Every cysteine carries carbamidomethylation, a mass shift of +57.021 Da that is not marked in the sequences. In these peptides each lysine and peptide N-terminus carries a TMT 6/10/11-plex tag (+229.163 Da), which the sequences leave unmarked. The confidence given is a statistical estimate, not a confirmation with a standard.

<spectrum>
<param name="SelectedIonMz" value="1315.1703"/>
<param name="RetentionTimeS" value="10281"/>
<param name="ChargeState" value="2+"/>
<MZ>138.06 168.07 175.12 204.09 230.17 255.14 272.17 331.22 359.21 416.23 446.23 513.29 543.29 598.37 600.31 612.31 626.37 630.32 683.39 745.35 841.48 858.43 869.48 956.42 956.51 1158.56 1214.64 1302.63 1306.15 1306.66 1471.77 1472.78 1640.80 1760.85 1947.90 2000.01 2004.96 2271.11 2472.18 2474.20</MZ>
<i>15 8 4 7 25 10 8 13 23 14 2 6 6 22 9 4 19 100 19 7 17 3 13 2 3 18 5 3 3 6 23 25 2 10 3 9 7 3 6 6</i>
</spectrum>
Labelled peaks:
175.12,y1+
272.17,y2+
446.23,y4+
543.29,y5+
630.32,y6+
745.35,y7+
858.43,y8+
1214.64,y12+
1471.77,y15+
1760.85,y18+
359.21,b1+
416.23,b2+
513.29,b3+
626.37,b4+
683.39,b5+
869.48,b6+
956.51,b7+
1158.56,b9+
2000.01,b18+
255.14,y2-NH3+
612.31,y6-H2O+
1640.80,b15-H2O+
331.22,a1+
598.37,a4+
841.48,a6+
1306.15,prec-H2O++
1306.66,prec-NH3++
230.17,tag ion
1472.78,y15+ isotope
Candidate: EGPLGWSSDGSLGSVLLDSPSSPR
Posterior probability: 99%
Alternatives: none close
Calculated mass: 2628.3234 Da
Precursor error: +1.0 ppm
Share of listed intensity explained: 86%
Bond coverage: 16 of 23
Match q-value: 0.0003
Protein: LIM domain-containing protein 1 (LIMD1, Q9UGP4)
Neutral mass: 2628.326 Da
Order not shown by the fragments: S8-D9, G10-L12, G13-L16

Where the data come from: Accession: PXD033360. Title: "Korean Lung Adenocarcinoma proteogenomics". The sample was taken from Homo sapiens. Sample details: material: lung tissue; clinical group: never-smoker lung adenocarcinoma without EGFR or ALK alteration; extract: tryptic peptides, high-pH reversed-phase fraction, global proteome; fraction: 14. Cleavage enzyme: trypsin. Acquisition: HCD on Q Exactive.